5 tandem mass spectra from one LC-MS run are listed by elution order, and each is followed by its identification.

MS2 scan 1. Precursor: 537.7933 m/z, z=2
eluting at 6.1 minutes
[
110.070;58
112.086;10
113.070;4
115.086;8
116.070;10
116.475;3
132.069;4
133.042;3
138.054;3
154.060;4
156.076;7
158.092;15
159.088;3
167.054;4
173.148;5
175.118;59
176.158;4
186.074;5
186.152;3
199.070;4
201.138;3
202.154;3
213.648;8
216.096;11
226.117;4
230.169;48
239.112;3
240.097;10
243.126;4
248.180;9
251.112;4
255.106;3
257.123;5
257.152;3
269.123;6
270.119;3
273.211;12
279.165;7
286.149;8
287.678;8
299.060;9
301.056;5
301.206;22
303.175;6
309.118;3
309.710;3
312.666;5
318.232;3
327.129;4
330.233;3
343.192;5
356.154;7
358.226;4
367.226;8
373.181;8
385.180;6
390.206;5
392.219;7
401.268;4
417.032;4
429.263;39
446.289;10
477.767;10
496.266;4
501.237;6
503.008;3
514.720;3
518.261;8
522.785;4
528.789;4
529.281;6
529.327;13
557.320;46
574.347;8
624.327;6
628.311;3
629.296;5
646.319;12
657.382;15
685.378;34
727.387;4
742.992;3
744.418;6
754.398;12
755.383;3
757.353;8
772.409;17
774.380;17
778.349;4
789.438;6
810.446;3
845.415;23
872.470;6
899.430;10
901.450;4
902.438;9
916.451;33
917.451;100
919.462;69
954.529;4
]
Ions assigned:
* 175.118 = y(1)
* 230.169 = tag ion
* 557.320 = b(3)
* 429.263 = b(2)
* 685.378 = b(4)
* 301.206 = b(1)
* 772.409 = b(5)
* 774.380 = y(6)
* 158.092 = y(1)-NH3
* 657.382 = a(4)
* 529.327 = a(3)
* 273.211 = a(1)
* 646.319 = y(5)
* 754.398 = b(5)-H2O
* 112.086 = imm(R-NH3)
* 518.261 = y(4)
* 373.181 = y(3)-NH3
* 286.149 = y(2)-NH3
* 757.353 = y(6)-NH3
* 529.281 = p-NH3^2+
* 501.237 = y(4)-NH3
* 303.175 = y(2)
* 744.418 = a(5)
* 385.180 = internal QQQ
* 390.206 = y(3)
* 629.296 = y(5)-NH3
* 528.789 = p-H2O^2+
* 401.268 = a(2)
* 628.311 = y(5)-H2O
* 755.383 = b(5)-NH3
Peptide candidates:
1) (tmt)-AQQQSQR (near certain)
Mods: a TMT 6/10/11-plex tag on the N-terminus; Matched intensity: 42%; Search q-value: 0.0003

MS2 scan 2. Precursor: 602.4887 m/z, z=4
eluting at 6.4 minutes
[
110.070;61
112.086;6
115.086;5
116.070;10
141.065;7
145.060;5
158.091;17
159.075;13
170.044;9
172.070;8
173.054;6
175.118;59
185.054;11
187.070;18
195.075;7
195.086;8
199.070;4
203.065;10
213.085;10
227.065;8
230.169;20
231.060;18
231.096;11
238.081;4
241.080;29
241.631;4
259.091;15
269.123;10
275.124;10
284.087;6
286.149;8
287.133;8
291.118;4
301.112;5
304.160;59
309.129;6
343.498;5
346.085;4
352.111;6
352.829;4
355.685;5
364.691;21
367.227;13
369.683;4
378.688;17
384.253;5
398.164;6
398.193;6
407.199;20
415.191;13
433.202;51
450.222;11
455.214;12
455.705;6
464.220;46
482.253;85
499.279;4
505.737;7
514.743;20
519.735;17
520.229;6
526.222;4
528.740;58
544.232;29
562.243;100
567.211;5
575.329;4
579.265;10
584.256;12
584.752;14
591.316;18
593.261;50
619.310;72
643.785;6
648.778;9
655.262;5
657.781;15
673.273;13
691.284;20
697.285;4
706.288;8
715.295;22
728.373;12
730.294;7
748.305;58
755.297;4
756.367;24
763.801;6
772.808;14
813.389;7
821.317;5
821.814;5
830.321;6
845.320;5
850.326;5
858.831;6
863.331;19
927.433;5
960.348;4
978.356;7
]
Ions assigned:
* 562.243 = y(4)
* 482.253 = b(2)
* 619.310 = b(3)
* 110.070 = imm(H)
* 175.118 = y(1)
* 304.160 = y(2)
* 528.740 = b(7)^2+
* 748.305 = y(6)
* 433.202 = y(3)
* 593.261 = b(8)^2+
* 464.220 = b(6)^2+
* 544.232 = y(4)-H2O
* 241.080 = internal EE-H2O
* 756.367 = b(4)
* 715.295 = b(10)^2+
* 691.284 = y(5)
* 230.169 = tag ion
* 407.199 = b(5)^2+
* 863.331 = y(7)
* 591.316 = a(3)
* 187.070 = internal GE
* 231.060 = internal DD
* 378.688 = b(4)^2+
* 519.735 = b(7)-H2O^2+
* 158.091 = y(1)-NH3
* 259.091 = internal EE
* 657.781 = b(9)^2+
* 584.752 = b(8)-NH3^2+
* 772.808 = b(11)^2+
* 367.227 = b(1)
* 673.273 = y(5)-H2O
* 159.075 = internal GE-CO
* 415.191 = y(3)-H2O
* 455.214 = b(6)-H2O^2+
* 584.256 = b(8)-H2O^2+
* 728.373 = a(4)
* 231.096 = internal EE-CO
* 275.124 = internal HH
* 203.065 = internal DD-CO
* 648.778 = b(9)-H2O^2+
* 287.133 = y(2)-NH3
* 706.288 = b(10)-H2O^2+
* 195.086 = internal HG
* 286.149 = y(2)-H2O
* 172.070 = internal GN
* 730.294 = y(6)-H2O
* 978.356 = y(8)
* 813.389 = b(5)
* 112.086 = imm(R-NH3)
* 455.705 = b(6)-NH3^2+
* 763.801 = b(11)-H2O^2+
* 398.193 = b(5)-H2O^2+
* 520.229 = b(7)-NH3^2+
* 858.831 = b(13)^2+
* 309.129 = internal HGN
* 830.321 = b(12)^2+
* 173.054 = internal DG
* 845.320 = y(7)-H2O
* 927.433 = b(6)
* 821.814 = b(12)-NH3^2+
* 145.060 = internal DG-CO
* 850.326 = b(13)-NH3^2+
* 301.112 = internal GNE
* 821.317 = b(12)-H2O^2+
* 369.683 = b(4)-H2O^2+
* 960.348 = y(8)-H2O
* 352.829 = b(7)^3+
* 241.631 = b(2)^2+
* 346.085 = internal DDD
Peptide candidates:
1) (tmt)-HDHHGNEEEDDDGEEEER (near certain)
Mods: a TMT 6/10/11-plex tag on the N-terminus; Matched intensity: 85%; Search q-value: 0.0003

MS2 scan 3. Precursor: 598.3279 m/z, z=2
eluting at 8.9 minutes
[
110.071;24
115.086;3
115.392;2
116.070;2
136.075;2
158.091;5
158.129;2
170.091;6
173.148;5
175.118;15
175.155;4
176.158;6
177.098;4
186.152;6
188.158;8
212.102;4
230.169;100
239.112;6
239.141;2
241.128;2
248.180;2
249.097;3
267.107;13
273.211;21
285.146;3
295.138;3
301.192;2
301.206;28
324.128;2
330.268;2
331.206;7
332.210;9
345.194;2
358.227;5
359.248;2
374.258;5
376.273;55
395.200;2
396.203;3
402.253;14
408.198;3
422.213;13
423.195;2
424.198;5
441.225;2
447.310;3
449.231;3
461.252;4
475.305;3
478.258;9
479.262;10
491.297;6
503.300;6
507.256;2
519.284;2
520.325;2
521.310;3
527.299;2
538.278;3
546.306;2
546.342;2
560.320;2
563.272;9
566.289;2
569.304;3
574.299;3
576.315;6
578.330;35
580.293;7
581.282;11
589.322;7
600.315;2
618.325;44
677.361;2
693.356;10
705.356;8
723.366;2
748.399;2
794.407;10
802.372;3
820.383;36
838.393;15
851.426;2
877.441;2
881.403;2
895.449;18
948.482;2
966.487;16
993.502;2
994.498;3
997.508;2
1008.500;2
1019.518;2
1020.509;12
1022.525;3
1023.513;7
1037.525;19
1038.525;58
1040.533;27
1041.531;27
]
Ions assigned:
* 230.169 = tag ion
* 376.273 = y(1)
* 618.325 = b(4)
* 820.383 = b(6)
* 578.330 = y(3)
* 301.206 = b(1)
* 273.211 = a(1)
* 895.449 = y(6)
* 402.253 = b(2)
* 794.407 = y(5)
* 693.356 = y(4)
* 705.356 = b(5)
* 589.322 = p-H2O^2+
* 491.297 = y(2)
* 503.300 = b(3)
* 374.258 = a(2)
* 802.372 = b(6)-H2O
* 475.305 = a(3)
* 600.315 = b(4)-H2O
* 677.361 = a(5)
* 560.320 = y(3)-H2O
* 877.441 = y(6)-H2O
* 359.248 = y(1)-NH3
Peptide candidates:
1) (tmt)-ATTDSDK(tmt) (near certain)
Mods: a TMT 6/10/11-plex tag on the N-terminus and a TMT 6/10/11-plex tag on K7; Matched intensity: 46%; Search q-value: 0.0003

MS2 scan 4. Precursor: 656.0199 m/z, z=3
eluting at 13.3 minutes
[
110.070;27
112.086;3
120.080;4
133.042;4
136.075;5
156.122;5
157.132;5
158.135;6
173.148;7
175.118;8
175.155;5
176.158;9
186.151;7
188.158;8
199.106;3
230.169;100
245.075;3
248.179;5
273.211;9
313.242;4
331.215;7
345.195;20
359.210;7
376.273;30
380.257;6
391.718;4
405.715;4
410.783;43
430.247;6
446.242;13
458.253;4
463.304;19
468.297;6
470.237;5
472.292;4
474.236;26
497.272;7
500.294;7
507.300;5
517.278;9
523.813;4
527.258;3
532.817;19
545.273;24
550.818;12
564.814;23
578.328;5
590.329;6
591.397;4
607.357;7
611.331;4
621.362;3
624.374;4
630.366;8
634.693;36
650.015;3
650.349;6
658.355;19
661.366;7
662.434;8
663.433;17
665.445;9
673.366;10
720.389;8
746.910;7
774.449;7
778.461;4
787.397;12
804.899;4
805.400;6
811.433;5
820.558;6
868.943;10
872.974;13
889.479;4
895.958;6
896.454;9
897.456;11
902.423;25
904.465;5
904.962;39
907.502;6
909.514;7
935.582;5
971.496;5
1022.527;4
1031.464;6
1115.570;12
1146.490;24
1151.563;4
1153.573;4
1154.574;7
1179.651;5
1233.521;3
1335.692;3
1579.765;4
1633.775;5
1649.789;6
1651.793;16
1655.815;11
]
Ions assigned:
* 230.169 = tag ion
* 410.783 = y(3)^2+
* 376.273 = y(1)
* 474.236 = b(2)
* 902.423 = b(6)
* 1146.490 = b(8)
* 545.273 = b(3)
* 345.195 = b(1)
* 532.817 = y(5)^2+
* 658.355 = b(4)
* 446.242 = a(2)
* 787.397 = b(5)
* 517.278 = a(3)
* 746.910 = y(9)^2+
* 820.558 = y(3)
* 590.329 = y(6)^2+
* 468.297 = y(4)^2+
* 1031.464 = b(7)
* 650.349 = p-NH3^3+
* 1179.651 = y(6)
* 935.582 = y(4)
* 811.433 = y(10)^2+
* 523.813 = y(5)-H2O^2+
* 1233.521 = b(9)
* 650.015 = p-H2O^3+
* 527.258 = b(3)-H2O
Peptide candidates:
1) (tmt)-DEALEDEDSK(tmt)K(tmt) (near certain)
Mods: a TMT 6/10/11-plex tag on the N-terminus, a TMT 6/10/11-plex tag on K10 and a TMT 6/10/11-plex tag on K11; Matched intensity: 42%; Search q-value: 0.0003

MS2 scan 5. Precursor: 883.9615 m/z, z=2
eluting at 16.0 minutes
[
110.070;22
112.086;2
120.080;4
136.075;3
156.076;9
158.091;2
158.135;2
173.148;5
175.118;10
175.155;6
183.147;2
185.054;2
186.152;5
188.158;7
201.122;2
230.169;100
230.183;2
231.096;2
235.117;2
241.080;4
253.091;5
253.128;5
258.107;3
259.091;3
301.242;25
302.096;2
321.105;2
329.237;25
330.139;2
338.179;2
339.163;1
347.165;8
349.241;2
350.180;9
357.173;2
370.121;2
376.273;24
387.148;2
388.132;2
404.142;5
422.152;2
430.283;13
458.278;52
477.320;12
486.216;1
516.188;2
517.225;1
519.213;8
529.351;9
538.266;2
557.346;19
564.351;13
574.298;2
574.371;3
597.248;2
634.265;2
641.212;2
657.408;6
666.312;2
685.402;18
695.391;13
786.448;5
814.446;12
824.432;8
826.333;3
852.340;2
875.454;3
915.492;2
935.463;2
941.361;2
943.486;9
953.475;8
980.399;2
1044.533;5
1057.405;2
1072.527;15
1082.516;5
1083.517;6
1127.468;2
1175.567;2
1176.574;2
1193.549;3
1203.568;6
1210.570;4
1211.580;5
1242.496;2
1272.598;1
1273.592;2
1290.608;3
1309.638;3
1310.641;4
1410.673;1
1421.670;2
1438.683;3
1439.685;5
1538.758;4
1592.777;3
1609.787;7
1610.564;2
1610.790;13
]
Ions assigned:
* 230.169 = tag ion
* 458.278 = b(2)
* 329.237 = b(1)
* 301.242 = a(1)
* 376.273 = y(1)
* 557.346 = b(3)
* 685.402 = b(4)
* 1072.527 = b(7)
* 564.351 = y(3)
* 430.283 = a(2)
* 695.391 = y(4)
* 477.320 = y(2)
* 814.446 = b(5)
* 943.486 = b(6)
* 529.351 = a(3)
* 824.432 = y(5)
* 953.475 = y(6)
* 1203.568 = b(8)
* 1083.517 = y(7) isotope
* 657.408 = a(4)
* 786.448 = a(5)
* 1082.516 = y(7)
* 1044.533 = a(7)
* 1211.580 = y(8) isotope
* 1439.685 = y(10) isotope
* 1210.570 = y(8)
* 1310.641 = y(9) isotope
* 241.080 = internal EE-H2O
* 1193.549 = y(8)-NH3
* 259.091 = internal EE
* 1309.638 = y(9)
* 875.454 = p-NH3^2+
* 1290.608 = b(9)
* 1438.683 = y(10)
* 258.107 = internal QE
* 387.148 = internal QEE
* 915.492 = a(6)
* 357.173 = internal EVQ
* 370.121 = internal EEE-H2O
* 1176.574 = a(8) isotope
* 516.188 = internal QEEE
* 388.132 = internal EEE
* 935.463 = y(6)-H2O
* 1175.567 = a(8)
* 1273.592 = b(9)-H2O isotope
* 231.096 = internal EE-CO
* 339.163 = internal EVQ-H2O
* 486.216 = internal EVQE
* 1272.598 = b(9)-H2O
Peptide candidates:
1) (tmt)-VEVQEEEMSTK(tmt) (near certain)
Mods: a TMT 6/10/11-plex tag on the N-terminus and a TMT 6/10/11-plex tag on K11; Matched intensity: 70%; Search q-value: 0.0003

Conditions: The digest was prepared with trypsin. Fragmentation type: HCD.